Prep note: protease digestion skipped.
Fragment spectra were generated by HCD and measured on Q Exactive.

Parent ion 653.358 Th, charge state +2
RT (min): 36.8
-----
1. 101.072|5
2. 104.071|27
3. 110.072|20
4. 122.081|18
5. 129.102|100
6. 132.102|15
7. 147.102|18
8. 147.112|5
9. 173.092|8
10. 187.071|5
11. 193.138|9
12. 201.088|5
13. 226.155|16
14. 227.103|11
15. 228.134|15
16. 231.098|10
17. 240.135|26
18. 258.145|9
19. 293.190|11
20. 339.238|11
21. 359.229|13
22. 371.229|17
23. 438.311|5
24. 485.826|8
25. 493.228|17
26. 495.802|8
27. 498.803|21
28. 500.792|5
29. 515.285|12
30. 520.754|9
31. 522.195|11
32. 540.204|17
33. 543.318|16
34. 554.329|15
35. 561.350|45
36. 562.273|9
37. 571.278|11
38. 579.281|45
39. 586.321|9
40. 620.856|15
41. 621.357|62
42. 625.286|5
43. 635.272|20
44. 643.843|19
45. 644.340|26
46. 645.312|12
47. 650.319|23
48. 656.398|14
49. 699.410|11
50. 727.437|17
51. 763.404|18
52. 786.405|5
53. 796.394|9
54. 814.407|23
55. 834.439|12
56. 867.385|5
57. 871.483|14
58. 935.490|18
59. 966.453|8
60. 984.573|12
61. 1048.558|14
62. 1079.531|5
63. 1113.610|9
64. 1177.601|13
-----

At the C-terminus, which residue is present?
It is lysine (K).

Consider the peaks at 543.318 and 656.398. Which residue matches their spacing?
They sit 113.080 apart, and that matches leucine or isoleucine (L/I) (residue mass 113.084).

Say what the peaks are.
129.10 [y1-H2O+]; 147.11 [y1+]; 240.14 [b2-H2O+]; 258.15 [b2+]; 371.23 [b3+]; 515.29 [y5-CH4SO+]; 543.32 [b5+]; 579.28 [y5+]; 586.32 [y6-CH4SO+]; 621.36 [prec-CH4SO++]; 650.32 [y6+]; 656.40 [b6+]; 727.44 [b7+]; 763.40 [y7+]; 834.44 [y8+]; 871.48 [y9-CH4SO+]; 935.49 [y9+]; 984.57 [y10-CH4SO+]; 1048.56 [y10+]; 1113.61 [y11-CH4SO+]; 1177.60 [y11+]

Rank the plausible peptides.
KEITALAPSTM(+15.99)K, 99%

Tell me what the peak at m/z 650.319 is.
The peak at m/z 650.319 belongs to y6+, i.e. the last 6 residues (APSTMK), charge 1+.

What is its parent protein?
Actin, cytoplasmic 2 (ACTG1, P63261), residues 315 to 326; number of other genes with the same peptide: 5.

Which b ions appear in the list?
b2, b3, b5, b6 and b7.